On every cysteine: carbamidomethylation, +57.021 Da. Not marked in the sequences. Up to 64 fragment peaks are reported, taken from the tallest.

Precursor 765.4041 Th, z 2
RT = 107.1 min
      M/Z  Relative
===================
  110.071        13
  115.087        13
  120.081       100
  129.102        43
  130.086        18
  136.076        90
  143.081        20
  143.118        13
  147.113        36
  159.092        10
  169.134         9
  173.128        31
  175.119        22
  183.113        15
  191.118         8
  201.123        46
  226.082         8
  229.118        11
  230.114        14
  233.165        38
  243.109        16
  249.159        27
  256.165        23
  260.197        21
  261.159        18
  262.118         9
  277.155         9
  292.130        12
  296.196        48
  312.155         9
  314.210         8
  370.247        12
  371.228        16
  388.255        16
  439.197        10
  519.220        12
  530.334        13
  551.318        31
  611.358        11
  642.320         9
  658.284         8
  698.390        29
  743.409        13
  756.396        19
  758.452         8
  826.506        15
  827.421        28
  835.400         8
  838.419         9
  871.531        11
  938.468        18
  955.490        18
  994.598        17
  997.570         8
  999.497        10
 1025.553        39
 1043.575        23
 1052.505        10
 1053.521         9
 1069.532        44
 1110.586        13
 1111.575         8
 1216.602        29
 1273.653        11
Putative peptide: LSLFNQEFYQIK, 99%
Mods: none; Molecular formula: C73H108N16O20; Error: +0.7 ppm; Matched intensity: 63%; Backbone bonds with an ion: 9 of 11; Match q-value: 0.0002; Species: Tenebrio molitor; Observed mass: 1528.794 Da; Order not fixed by the main ion series: L1-S2, Q6-E7
Peak annotations: 147.113 = y1 | 260.197 = y2 | 388.255 = y3 | 551.318 = y4 | 698.390 = y5 | 955.490 = y7 | 1069.532 = y8 | 1216.602 = y9 | 201.123 = b2 | 314.210 = b3 | 129.102 = y1-H2O | 130.086 = y1-NH3 | 370.247 = y3-H2O | 371.228 = y3-NH3 | 938.468 = y7-NH3 | 1052.505 = y8-NH3 | 183.113 = b2-H2O | 296.196 = b3-H2O | 173.128 = a2 | 756.396 = p-H2O^2+ | 233.165 = internal LF-CO | 243.109 = internal NQ | 261.159 = internal LF | 262.118 = internal FN | 292.130 = internal YQ | 439.197 = internal FYQ | 519.220 = internal FNQE | 120.081 = immonium F | 136.076 = immonium Y

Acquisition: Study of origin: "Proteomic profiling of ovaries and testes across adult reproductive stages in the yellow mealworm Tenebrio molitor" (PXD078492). The sample was taken from Tenebrio molitor. Experimental condition: material: ovary; time: 1 days post-eclosion. Proteolysis was carried out with trypsin. Fragmentation by HCD; spectra measured on Q Exactive HF.